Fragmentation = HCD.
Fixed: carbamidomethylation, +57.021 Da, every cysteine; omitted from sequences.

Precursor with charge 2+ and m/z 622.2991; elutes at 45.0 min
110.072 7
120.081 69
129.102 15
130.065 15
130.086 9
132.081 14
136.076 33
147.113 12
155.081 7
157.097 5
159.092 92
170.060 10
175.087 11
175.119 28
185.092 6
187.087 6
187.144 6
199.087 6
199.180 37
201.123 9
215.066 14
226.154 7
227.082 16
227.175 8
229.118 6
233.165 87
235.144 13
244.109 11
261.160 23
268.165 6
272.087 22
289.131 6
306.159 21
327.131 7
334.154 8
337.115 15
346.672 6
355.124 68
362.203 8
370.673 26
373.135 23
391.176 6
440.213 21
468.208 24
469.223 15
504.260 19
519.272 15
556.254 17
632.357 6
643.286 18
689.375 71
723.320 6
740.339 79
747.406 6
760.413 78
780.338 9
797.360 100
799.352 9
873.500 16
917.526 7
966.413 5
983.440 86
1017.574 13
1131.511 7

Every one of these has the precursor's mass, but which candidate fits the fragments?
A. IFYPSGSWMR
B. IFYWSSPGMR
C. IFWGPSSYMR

Choice C, IFWGPSSYMR.

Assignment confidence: confident, 99%
Annotation:
797.360 y7
159.092 imm(W)
233.165 a2
983.440 y8
740.339 y6
120.081 imm(F)
136.076 imm(Y)
175.119 y1
370.673 y6^2
261.160 b2
306.159 y2
504.260 b4
643.286 y5
556.254 y4
469.223 y3
244.109 int WG
780.338 y7-NH3
334.154 int FW
155.081 int GP
723.320 y6-NH3
185.092 int PS
391.176 int FWG
289.131 y2-NH3
966.413 y8-NH3
157.097 int PS-CO